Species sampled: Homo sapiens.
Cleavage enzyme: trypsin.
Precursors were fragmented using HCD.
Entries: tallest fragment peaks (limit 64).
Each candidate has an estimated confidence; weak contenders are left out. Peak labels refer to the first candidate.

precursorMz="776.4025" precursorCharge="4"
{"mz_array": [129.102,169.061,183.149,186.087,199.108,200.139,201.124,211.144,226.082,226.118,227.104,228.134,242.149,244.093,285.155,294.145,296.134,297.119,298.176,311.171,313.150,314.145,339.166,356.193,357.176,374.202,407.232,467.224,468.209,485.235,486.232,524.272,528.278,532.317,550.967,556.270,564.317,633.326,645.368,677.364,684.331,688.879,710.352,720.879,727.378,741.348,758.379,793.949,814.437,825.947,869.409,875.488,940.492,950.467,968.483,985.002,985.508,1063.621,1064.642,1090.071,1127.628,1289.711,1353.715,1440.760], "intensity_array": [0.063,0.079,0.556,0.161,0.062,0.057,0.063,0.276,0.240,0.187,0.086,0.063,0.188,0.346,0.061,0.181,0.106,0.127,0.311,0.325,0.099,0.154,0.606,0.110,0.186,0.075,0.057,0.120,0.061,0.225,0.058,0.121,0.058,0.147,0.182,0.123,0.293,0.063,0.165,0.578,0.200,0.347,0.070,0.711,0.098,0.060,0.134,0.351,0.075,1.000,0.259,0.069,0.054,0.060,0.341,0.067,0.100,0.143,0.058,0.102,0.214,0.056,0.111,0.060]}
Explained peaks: y3 (407.23), y5 (633.33), y9 (1127.63), y9^2+ (564.32), y11 (1353.72), y11^2+ (677.36), y12 (1440.76), y12^2+ (720.88), y14^2+ (825.95), y14^3+ (550.97), y15^2+ (875.49), b2 (244.09), b3 (357.18), b4 (485.24), b6 (710.35), y1-18 (129.10), y9-64 (1063.62), y9-64^2+ (532.32), y11-64^2+ (645.37), y12-64^2+ (688.88), y14-64^2+ (793.95), b2-18 (226.08), b3-18 (339.17), b4-18 (467.22), b4-17 (468.21), internal PI-28 (183.15), internal QG (186.09), internal PE-28 (199.11), internal NL-28 (200.14), internal IS (201.12), internal PI (211.14), internal QP (226.12), internal PE (227.10), internal NL (228.13), internal LQ (242.15), internal GVQ (285.16), internal PIS (298.18), internal PQS (313.15), internal QGQ (314.15), internal NLQ (356.19), internal PISPE (524.27), internal PQSSGV (556.27)
Candidate peptides:
1) ENLQPQSSGVQGQVPISPEPLQRPEM[+15.9949]LK 90%
Mods: oxidation on M26
Elemental formula: C133H220N38O45S
Theoretical neutral mass: 3101.5815 Da
Precursor error: -0.2 ppm
Share of listed intensity explained: 77%
Bond coverage: 11 of 27
Species: Homo sapiens
Observed mass: 3101.581 Da
Order not fixed by the main ion series: E1-N2, P5-Q6, S7-Q13, P15-I16, P18-E19, P20-R23, P24-E25, M26-K28